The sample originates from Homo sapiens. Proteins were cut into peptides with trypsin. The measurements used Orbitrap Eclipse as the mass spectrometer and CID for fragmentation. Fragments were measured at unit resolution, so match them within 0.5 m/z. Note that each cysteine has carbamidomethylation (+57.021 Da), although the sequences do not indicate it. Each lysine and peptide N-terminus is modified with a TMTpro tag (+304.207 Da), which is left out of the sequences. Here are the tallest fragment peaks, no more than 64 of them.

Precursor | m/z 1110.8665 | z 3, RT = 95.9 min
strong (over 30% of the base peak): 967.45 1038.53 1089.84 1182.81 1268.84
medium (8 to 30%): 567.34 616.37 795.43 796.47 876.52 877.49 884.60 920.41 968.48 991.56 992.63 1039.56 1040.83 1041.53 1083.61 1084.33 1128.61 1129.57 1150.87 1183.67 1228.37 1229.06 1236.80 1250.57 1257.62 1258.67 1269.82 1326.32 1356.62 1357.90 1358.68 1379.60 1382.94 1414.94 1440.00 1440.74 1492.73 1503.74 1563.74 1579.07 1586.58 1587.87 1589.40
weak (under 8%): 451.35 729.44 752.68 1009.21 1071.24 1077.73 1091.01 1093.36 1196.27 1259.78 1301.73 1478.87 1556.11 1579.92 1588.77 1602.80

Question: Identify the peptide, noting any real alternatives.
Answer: FDLDGDAPDEIATYM[+15.9949]VEHDFILQAER, high

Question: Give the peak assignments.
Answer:
b2 567.34
y5 616.37
y6 729.44
y12^2 752.68
b4 795.43
b4 M+1 796.47
y7 876.52
y7 M+1 877.49
y14^2 or y23^3 884.60
y15^2 920.41
b6 967.45
b6 M+1 968.48
y8 991.56
y8 M+1 992.63
b7 1038.53
b7 M+1 1039.56
y9 1128.61
y9 M+1 1129.57
y20^2 1182.81
b19^2 1228.37
b9 1250.57
y10 1257.62
y10 M+1 1258.67
y22^2 1268.84
b20^2 1301.73
y23^2 1326.32
y11 1356.62
b10 1379.60
y24^2 1382.94
b22^2 1414.94
b23^2 1478.87
b11 1492.73
y12 1503.74
b12 1563.74
b25^2 1579.07

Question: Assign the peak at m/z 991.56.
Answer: m/z 991.56, ion y8, the last 8 residues (DFILQAER), charge 1+.